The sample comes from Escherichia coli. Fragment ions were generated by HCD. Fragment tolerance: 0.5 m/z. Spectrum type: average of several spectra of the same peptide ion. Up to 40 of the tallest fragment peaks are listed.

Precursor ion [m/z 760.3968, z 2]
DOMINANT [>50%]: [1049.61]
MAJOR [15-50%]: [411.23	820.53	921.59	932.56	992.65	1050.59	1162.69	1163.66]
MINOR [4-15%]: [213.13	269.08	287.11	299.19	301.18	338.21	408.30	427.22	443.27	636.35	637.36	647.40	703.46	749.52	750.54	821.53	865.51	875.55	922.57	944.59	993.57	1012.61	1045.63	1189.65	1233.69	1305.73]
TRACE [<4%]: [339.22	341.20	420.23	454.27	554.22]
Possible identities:
1. GN[Deamidated]NALGATALAQVYR (confidence 60%)
2. GNN[Deamidated]ALGATALAQVYR (confidence 35%)
Source protein: Phosphoribosylformylglycinamidine synthase (purL, P15254)
Protein's organism: Escherichia coli
Labelled peaks, assuming the first: [(338.21, "y2"), (636.35, "y5"), (749.52, "y6"), (820.53, "y7"), (411.23, "y7(2+)"), (921.59, "y8"), (992.65, "y9"), (1049.61, "y10"), (1162.69, "y11"), (1233.69, "y12"), (287.11, "b3"), (420.23, "y3-17"), (269.08, "b3-18"), (341.20, "b4-17"), (454.27, "b5-17"), (443.27, "a5"), (637.36, "y5 iso1"), (750.54, "y6 iso1"), (821.53, "y7 iso1"), (922.57, "y8 iso1"), (993.57, "y9 iso1"), (1050.59, "y10 iso1"), (1163.66, "y11 iso1")]